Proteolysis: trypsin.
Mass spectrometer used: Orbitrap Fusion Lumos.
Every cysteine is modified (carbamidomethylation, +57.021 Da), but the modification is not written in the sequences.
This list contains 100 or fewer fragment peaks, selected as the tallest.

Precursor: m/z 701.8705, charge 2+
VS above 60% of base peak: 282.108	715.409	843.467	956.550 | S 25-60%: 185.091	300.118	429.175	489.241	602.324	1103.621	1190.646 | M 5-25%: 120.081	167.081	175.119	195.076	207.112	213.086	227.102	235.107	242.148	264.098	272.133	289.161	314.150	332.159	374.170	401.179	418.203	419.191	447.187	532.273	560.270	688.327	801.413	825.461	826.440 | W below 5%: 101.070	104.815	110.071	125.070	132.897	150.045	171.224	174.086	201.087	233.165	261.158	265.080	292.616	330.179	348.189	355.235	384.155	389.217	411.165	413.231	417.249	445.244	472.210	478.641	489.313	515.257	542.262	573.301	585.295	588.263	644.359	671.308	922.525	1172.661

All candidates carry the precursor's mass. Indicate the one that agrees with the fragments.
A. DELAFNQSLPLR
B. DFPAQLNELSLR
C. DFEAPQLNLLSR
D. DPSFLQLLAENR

D (DPSFLQLLAENR).

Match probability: 99%
Ions assigned:
101.070,immonium Q
120.081,immonium F
175.119,y1
185.091,a2
195.076,b2-H2O
201.087,int(AE)
207.112,int(SF-CO)
213.086,b2
233.165,int(FL-CO)
235.107,int(SF)
242.148,int(LQ)
261.158,int(FL)
272.133,y2-NH3
282.108,b3-H2O
289.161,y2
300.118,b3
314.150,int(PSF-H2O)
330.179,int(SFL-H2O)
332.159,int(PSF)
348.189,int(SFL)
355.235,int(LQL)
389.217,int(FLQ)
401.179,y3-NH3
413.231,y7-H2O++
418.203,y3
419.191,a4
429.175,b4-H2O
445.244,int(PSFL)
447.187,b4
472.210,y4-NH3
489.241,y4
532.273,a5
542.262,b5-H2O
560.270,b5
573.301,int(PSFLQ)
585.295,y5-NH3
602.324,y5
644.359,y11++
671.308,b6-NH3
688.327,b6
715.409,y6
801.413,b7
825.461,y7-H2O
826.440,y7-NH3
843.467,y7
956.550,y8
1103.621,y9
1190.646,y10